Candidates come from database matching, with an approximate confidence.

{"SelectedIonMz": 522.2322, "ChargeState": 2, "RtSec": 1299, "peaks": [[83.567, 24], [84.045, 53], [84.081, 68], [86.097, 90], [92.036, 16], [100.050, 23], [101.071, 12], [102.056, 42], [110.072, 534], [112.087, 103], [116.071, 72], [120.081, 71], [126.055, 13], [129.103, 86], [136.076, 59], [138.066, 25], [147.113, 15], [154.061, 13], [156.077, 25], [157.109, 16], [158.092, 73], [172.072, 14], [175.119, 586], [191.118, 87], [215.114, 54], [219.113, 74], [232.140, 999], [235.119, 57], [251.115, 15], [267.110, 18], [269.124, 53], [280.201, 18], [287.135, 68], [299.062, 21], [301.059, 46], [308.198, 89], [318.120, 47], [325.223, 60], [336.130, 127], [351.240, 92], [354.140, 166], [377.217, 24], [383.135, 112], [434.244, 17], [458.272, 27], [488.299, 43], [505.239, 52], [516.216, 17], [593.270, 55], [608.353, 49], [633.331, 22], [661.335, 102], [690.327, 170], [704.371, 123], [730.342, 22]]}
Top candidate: SEHPPLC(triox)GR, good
Mods: trioxidation on C7
Chemical formula: C41H66N14O16S
Precursor error: -0.3 ppm
Share of listed intensity explained: 70%
Bonds covered: 5 of 8
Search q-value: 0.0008
Organism: Homo sapiens
Neutral mass: 1042.450 Da
Order taken from the database: S1-H3, P5-L6
What each peak is: 175.119 -> y1 +R, 232.140 -> y2 +G, 383.135 -> y3 +C(triox), 593.270 -> y5 +PL, 690.327 -> y6 +P, 354.140 -> b3 +SEH, 661.335 -> b6 +PPL, 157.109 -> y1-H2O, 158.092 -> y1-NH3, 215.114 -> y2-NH3, 336.130 -> b3-H2O, 633.331 -> a6, 235.119 -> int(HP), 267.110 -> int(EH), 308.198 -> int(PPL), 516.216 -> int(PPLC(triox)G), 84.045 -> immonium E-H2O, 86.097 -> immonium L/I, 102.056 -> immonium E, 110.072 -> immonium H, 112.087 -> immonium R-NH3

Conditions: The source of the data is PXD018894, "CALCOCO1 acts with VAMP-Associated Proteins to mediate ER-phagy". The specimen is from Homo sapiens. Recorded for this sample: strain: Flp-In T-REx HEK293; material: cell lysate; genotype: stable expression of EGFP-CALCOCO1; treatment: bait: EGFP-CALCOCO1; extract: GFP immunoprecipitate. Proteolytic enzyme: trypsin. Run on Q Exactive, fragmented with HCD.